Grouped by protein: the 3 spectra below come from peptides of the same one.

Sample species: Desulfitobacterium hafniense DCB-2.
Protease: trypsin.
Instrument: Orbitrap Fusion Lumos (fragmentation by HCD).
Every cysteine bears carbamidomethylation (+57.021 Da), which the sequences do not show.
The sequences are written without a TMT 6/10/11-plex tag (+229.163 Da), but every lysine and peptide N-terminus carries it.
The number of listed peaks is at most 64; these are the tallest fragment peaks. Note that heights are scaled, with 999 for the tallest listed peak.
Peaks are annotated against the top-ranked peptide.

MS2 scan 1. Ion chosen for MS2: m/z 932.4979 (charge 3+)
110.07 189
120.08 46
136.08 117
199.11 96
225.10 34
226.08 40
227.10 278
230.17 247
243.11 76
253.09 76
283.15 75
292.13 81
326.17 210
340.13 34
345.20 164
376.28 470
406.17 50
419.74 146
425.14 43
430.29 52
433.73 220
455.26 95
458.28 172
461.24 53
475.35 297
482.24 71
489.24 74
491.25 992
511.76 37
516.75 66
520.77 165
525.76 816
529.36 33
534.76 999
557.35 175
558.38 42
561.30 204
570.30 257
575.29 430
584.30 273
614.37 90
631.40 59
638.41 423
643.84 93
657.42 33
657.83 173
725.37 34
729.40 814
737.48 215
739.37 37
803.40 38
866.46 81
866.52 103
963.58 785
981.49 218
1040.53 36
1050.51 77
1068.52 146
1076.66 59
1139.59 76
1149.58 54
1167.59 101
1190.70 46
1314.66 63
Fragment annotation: 534.76 -> b_8^2+; 491.25 -> b_7^2+; 525.76 -> b_8-H2O^2+; 729.40 -> b_5; 963.58 -> y_6; 376.28 -> y_1; 575.29 -> b_9-H2O^2+; 638.41 -> y_3; 475.35 -> y_2; 227.10 -> PE internal; 584.30 -> b_9^2+; 230.17 -> cleaved tag; 433.73 -> b_6^2+; 981.49 -> b_7; 737.48 -> y_4; 326.17 -> PEV internal; 110.07 -> immonium H; 557.35 -> b_3; 657.83 -> b_10^2+; 458.28 -> b_2; 345.20 -> b_1; 1068.52 -> b_8; 136.08 -> immonium Y; 866.52 -> y_5; 1167.59 -> b_9; 199.11 -> PE-CO internal; 614.37 -> b_4; 866.46 -> b_6; 292.13 -> YQ internal; 1050.51 -> b_8-H2O; 1139.59 -> a_9; 253.09 -> DH internal; 243.11 -> QN internal; 489.24 -> PEVY internal; 482.24 -> b_7-H2O^2+; 1314.66 -> b_10; 1076.66 -> y_7; 1149.58 -> b_9-H2O; 430.29 -> a_2; 406.17 -> YQN internal; 1190.70 -> y_8; 120.08 -> immonium F; 425.14 -> GDHD internal; 803.40 -> b_12^2+; 739.37 -> b_11^2+; 1040.53 -> a_8; 340.13 -> HDS internal; 225.10 -> DH-CO internal; 529.36 -> a_3
Best hit: DLVGDHDSVFYQNLPEVYVK
Confidence in the match: 99%

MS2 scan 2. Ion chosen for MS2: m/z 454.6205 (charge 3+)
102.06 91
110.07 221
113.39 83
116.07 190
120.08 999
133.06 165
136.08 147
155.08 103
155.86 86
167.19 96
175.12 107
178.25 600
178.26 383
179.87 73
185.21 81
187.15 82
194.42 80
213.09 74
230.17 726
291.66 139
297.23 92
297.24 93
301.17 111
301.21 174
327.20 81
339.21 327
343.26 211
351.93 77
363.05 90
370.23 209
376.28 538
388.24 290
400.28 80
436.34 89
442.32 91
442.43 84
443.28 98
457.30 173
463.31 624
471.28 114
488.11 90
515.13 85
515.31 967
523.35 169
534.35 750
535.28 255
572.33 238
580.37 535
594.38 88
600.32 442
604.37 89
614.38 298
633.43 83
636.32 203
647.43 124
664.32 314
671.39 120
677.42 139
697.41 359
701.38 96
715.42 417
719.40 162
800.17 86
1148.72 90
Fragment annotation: 515.31 -> b_3; 534.35 -> y_3; 230.17 -> cleaved tag; 463.31 -> y_2; 376.28 -> y_1; 715.42 -> b_5; 697.41 -> b_5-H2O; 614.38 -> b_4; 343.26 -> b_1; 647.43 -> y_4; 400.28 -> b_2
Best hit: IGDVTIASK
Confidence in the match: 99%

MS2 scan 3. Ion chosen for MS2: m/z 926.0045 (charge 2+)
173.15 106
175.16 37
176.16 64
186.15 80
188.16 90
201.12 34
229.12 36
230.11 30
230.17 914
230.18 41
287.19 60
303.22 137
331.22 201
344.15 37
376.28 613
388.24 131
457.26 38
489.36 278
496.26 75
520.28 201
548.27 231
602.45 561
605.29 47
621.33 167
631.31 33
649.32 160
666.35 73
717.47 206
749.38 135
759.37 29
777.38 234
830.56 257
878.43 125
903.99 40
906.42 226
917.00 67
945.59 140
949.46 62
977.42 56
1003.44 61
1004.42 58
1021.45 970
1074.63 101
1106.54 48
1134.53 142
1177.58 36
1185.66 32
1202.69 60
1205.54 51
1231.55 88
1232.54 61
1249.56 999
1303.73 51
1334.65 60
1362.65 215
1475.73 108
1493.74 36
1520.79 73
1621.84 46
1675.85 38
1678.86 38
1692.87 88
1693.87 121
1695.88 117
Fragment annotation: 1249.56 -> b_9; 1021.45 -> b_7; 230.17 -> cleaved tag; 376.28 -> y_1; 602.45 -> y_3; 489.36 -> y_2; 830.56 -> y_5; 777.38 -> b_5; 548.27 -> b_3; 906.42 -> b_6; 1362.65 -> b_10; 717.47 -> y_4; 331.22 -> b_1; 520.28 -> a_3; 621.33 -> a_4; 649.32 -> b_4; 1134.53 -> b_8; 945.59 -> y_6; 303.22 -> a_1; 749.38 -> a_5; 388.24 -> b_2; 878.43 -> a_6; 1475.73 -> b_11; 1074.63 -> y_7; 1231.55 -> b_9-H2O; 1520.79 -> y_11; 917.00 -> parent-H2O^2+; 1232.54 -> b_9-NH3; 1003.44 -> b_7-H2O; 1202.69 -> y_8; 1334.65 -> a_10; 1004.42 -> b_7-NH3; 1303.73 -> y_9; 1106.54 -> a_8; 344.15 -> DID internal; 229.12 -> DI internal; 201.12 -> DI-CO internal; 631.31 -> b_4-H2O; 1185.66 -> y_8-NH3; 230.11 -> TQ internal; 759.37 -> b_5-H2O
Best hit: TGCTQEDIDLLK
Confidence in the match: 99%

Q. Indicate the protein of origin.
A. CRISPR-associated protein TM1801 (Dhaf_2185, B8FSK8).

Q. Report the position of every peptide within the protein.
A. DLVGDHDSVFYQNLPEVYVK (52-71), TGCTQEDIDLLK (198-209), IGDVTIASK (258-266).

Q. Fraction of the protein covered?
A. 41 of 294 residues (14%).